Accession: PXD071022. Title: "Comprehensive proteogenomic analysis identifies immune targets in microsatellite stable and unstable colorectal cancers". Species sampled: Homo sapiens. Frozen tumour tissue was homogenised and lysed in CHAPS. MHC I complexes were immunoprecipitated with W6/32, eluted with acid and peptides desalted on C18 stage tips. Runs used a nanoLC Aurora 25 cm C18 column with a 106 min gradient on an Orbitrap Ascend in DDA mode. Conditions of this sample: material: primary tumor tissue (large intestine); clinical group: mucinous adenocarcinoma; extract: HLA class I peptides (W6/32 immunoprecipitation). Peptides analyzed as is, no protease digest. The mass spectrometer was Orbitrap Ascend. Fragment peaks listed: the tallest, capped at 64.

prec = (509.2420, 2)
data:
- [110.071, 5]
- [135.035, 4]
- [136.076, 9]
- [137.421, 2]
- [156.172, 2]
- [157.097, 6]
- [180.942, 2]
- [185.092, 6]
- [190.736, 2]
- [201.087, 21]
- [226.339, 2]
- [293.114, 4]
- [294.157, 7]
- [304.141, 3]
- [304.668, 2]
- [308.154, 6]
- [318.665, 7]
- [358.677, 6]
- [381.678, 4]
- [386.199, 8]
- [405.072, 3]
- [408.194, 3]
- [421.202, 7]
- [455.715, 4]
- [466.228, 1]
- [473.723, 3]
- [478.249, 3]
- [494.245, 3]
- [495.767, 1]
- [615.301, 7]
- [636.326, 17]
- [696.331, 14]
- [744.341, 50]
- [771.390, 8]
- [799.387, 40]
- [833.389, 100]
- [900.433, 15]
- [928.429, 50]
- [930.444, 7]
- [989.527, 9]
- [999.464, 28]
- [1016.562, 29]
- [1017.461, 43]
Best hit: SPHRSAYEA
Reliability: near certain, 99%
Modifications: none | Molecular formula: C43H64N14O15 | Precursor mass error: +1.9 ppm | Explained intensity: 59% | Cleavages seen: 7 of 8 | Protein's organism: Homo sapiens | Measured neutral mass: 1016.469 Da
Peak labels: 110.071 (immonium H), 136.076 (immonium Y), 157.097 (a2), 185.092 (b2), 201.087 (y2-H2O), 293.114 (int. YE), 294.157 (a3), 304.141 (b3-H2O), 318.665 (b6++), 408.194 (y7-H2O++), 455.715 (b8-H2O++), 478.249 (b4), 636.326 (b6), 696.331 (y6), 771.390 (a7), 799.387 (b7), 833.389 (y7), 900.433 (a8), 928.429 (b8), 930.444 (y8)